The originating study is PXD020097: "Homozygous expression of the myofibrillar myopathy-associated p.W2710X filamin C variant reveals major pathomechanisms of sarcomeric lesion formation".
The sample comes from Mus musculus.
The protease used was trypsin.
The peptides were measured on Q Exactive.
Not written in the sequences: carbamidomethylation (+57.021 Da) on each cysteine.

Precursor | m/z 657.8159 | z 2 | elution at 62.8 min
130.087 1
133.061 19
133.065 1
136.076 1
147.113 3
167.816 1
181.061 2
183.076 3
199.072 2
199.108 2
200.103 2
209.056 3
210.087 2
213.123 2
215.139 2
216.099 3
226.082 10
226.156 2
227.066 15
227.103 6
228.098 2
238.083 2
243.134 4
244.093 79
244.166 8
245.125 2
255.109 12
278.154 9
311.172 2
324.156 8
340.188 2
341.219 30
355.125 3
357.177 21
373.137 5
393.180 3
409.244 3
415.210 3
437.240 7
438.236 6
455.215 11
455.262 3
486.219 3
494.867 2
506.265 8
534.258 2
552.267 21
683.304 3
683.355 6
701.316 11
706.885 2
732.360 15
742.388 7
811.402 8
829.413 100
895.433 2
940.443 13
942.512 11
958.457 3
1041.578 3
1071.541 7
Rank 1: DQLEPPEIDMK (confidence 99%)
Modified residues: none | Chemical formula: C56H91N13O21S | Theoretical neutral mass: 1313.6173 Da | Error: -0.1 ppm | Share of listed intensity explained: 69% | Bond coverage: 8 of 10 | Protein match: Titin (Ttn, A2ASS6) | Residues: 28258-28268 | Observed mass: 1313.617 Da | Residues the ladder does not order: D1-Q2, P6-E7
Matched peaks:
147.113 → y1
278.154 → y2
393.180 → y3
506.265 → y4
732.360 → y6
829.413 → y7
415.210 → y7++
958.457 → y8
1071.541 → y9
244.093 → b2
357.177 → b3
486.219 → b4
130.087 → y1-NH3
811.402 → y7-H2O
940.443 → y8-H2O
226.082 → b2-H2O
227.066 → b2-NH3
216.099 → a2
199.108 → int(EP-CO)
215.139 → int(LE-CO)
227.103 → int(EP)
243.134 → int(LE)
324.156 → int(EPP)
340.188 → int(LEP)
437.240 → int(LEPP)
455.215 → int(PEID)
552.267 → int(PPEID)
683.304 → int(PPEIDM)
Probably co-isolated: EDQIFPMNPPK [z=2] - y2 244.166, y3 341.219, b3 373.137, y4 455.262, y6 683.355